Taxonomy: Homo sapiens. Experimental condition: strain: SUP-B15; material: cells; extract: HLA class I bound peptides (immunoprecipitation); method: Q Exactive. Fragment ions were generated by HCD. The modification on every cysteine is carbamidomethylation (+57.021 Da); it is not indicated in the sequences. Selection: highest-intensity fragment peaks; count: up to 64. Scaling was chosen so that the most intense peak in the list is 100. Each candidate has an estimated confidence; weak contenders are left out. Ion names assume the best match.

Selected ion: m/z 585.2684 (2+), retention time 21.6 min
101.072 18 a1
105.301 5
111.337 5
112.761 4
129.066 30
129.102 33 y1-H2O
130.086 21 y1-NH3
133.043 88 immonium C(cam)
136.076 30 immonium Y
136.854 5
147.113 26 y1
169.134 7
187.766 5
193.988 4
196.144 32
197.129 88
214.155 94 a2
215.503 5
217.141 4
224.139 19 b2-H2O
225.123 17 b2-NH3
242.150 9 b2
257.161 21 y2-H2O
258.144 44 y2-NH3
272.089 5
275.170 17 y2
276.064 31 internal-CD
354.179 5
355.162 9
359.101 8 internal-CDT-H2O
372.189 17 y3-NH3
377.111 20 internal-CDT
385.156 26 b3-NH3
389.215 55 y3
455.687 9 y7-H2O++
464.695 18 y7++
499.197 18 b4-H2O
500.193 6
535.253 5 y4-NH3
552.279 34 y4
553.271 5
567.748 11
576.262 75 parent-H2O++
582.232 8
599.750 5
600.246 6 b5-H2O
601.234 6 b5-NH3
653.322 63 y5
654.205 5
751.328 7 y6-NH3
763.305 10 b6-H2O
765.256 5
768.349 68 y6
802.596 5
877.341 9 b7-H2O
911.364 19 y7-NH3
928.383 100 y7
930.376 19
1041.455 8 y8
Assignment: QICDTYNQK (confident)
Error: +3.4 ppm | Cleavages seen: 8 of 8 | Protein: Mid1-interacting protein 1 (MID1IP1, Q9NPA3) | Organism: Homo sapiens | Observed mass: 1168.522 Da | Stretches of unproven order: none